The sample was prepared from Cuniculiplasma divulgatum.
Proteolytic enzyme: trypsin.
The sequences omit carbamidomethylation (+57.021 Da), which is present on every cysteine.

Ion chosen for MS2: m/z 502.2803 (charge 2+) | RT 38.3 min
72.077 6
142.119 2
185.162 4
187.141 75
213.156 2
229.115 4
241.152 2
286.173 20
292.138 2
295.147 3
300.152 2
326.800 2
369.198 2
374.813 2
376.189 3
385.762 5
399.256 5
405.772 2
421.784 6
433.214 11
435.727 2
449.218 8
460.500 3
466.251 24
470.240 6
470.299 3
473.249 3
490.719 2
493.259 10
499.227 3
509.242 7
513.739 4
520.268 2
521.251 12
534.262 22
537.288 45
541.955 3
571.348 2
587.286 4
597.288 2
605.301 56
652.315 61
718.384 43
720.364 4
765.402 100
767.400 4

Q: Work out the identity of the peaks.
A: [(286.173, "b3"), (376.189, "y4"), (399.256, "b4"), (433.214, "y5"), (470.299, "b5"), (534.262, "y6"), (571.348, "b6"), (587.286, "y7-H2O"), (605.301, "y7"), (718.384, "y8")]

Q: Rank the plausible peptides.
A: SVVIATGGSGR
Posterior probability: 99%
Other candidates: none

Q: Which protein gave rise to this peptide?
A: Succinate dehydrogenase/fumarate reductase subunit A (CPM_0458, A0A1R4A5U9), residues 192 to 202; it is shared, with other genes numbering 1.